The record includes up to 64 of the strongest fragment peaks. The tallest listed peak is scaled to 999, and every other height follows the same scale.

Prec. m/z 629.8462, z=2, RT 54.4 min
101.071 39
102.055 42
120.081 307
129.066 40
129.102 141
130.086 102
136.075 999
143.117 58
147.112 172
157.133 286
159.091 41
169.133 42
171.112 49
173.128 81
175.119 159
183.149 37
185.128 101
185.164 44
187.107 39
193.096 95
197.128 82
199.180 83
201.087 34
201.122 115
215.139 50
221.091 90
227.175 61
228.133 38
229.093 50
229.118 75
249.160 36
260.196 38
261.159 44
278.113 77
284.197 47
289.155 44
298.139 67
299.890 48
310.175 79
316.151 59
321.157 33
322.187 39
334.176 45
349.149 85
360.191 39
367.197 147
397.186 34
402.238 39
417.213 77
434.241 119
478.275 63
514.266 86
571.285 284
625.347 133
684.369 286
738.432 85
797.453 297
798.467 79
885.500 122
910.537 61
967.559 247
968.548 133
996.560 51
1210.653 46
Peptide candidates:
  AGYGLLLGFGYK: 99%
Molecular formula: C62H91N13O15; Calculated monoisotopic mass: 1257.6758 Da; Precursor error: +1.7 ppm; Stretches of unproven order: A1-G2
Assigned peaks:
101.071 39 a2
102.055 42 unknown
120.081 307 immonium F
129.066 40 b2
129.102 141 y1-H2O
130.086 102 y1-NH3
136.075 999 immonium Y
143.117 58 internal-GL-CO
147.112 172 y1
157.133 286 unknown
159.091 41 unknown
169.133 42 unknown
171.112 49 internal-GL
173.128 81 unknown
175.119 159 unknown
183.149 37 unknown
185.128 101 unknown
185.164 44 unknown
187.107 39 unknown
193.096 95 internal-GY-CO
197.128 82 unknown
199.180 83 internal-LL-CO
201.087 34 unknown
201.122 115 unknown
215.139 50 unknown
221.091 90 internal-GY
227.175 61 internal-LL
228.133 38 unknown
229.093 50 unknown
229.118 75 unknown
249.160 36 unknown
260.196 38 unknown
261.159 44 unknown
278.113 77 internal-GYG
284.197 47 internal-GLL
289.155 44 unknown
298.139 67 unknown
299.890 48 unknown
310.175 79 y2
316.151 59 unknown
321.157 33 a4
322.187 39 unknown
334.176 45 y6-NH3++
349.149 85 b4
360.191 39 unknown
367.197 147 y3
397.186 34 unknown
402.238 39 unknown
417.213 77 unknown
434.241 119 unknown
478.275 63 unknown
514.266 86 y4
571.285 284 y5
625.347 133 unknown
684.369 286 y6
738.432 85 unknown
797.453 297 y7
798.467 79 unknown
885.500 122 unknown
910.537 61 y8
967.559 247 y9
968.548 133 unknown
996.560 51 unknown
1210.653 46 unknown

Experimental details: Sample conditions: organism: Homo sapiens; material: dental calculus; extract: EDTA demineralization, FASP tryptic digest. Digestion protease: trypsin. Source instrument: Q Exactive HF.